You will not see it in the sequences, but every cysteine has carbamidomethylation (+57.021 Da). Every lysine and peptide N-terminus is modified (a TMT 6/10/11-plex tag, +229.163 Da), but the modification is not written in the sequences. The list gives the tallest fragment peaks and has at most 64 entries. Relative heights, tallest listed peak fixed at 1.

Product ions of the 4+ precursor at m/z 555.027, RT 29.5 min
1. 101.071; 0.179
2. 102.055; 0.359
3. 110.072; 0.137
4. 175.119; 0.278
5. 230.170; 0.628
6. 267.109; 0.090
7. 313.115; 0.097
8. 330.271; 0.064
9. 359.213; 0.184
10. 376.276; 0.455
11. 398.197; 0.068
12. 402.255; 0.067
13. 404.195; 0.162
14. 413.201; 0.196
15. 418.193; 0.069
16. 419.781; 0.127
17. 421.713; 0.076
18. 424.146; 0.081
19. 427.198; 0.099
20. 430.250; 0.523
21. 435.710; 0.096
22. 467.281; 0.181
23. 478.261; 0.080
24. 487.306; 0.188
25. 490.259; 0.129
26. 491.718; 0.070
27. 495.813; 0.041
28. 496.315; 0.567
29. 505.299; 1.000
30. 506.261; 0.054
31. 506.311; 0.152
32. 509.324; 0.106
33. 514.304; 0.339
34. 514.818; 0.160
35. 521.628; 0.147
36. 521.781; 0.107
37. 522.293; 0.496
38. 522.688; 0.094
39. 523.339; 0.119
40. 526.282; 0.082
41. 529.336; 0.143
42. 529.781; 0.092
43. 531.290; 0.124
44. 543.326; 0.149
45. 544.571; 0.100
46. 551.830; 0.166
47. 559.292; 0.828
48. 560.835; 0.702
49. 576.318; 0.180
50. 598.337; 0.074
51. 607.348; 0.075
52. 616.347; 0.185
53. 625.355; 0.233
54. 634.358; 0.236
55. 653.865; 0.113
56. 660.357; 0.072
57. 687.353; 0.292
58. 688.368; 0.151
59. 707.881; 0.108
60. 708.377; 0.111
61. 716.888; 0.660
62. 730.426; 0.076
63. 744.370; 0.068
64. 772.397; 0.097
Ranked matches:
  EAEQGS[Phospho]GEEKEEK - 0.99
Modifications: phosphorylation on S6 | Formula: C81[13C]12H153N19[15N]3O37P | Matched intensity: 52% | Cleavages seen: 11 of 12 | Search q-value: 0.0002 | Species: Mus musculus
Peaks accounted for: imm(Q) = 101.071; imm(E) = 102.055; cleaved tag = 230.170; b1 = 359.213; y1 = 376.276; a2 = 402.255; b2 = 430.250; y2-18 = 487.306; y4^2 = 496.315; a3 = 531.290; y5-18^2 = 551.830; b3 = 559.292; y5^2 = 560.835; y3-18 = 616.347; y6^2 = 625.355; y3 = 634.358; y7^2 = 653.865; b4 = 687.353; y8-98^2 = 688.368; y9-98^2 = 716.888; b5 = 744.370

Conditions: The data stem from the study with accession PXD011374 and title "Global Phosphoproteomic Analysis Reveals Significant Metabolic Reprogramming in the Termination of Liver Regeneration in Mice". Sample species: Mus musculus. The sample: material: liver; extract: phosphopeptides (IMAC enrichment). Proteolytic enzyme: trypsin. The fragmentation method was HCD, and the measurements were made on Q Exactive Plus.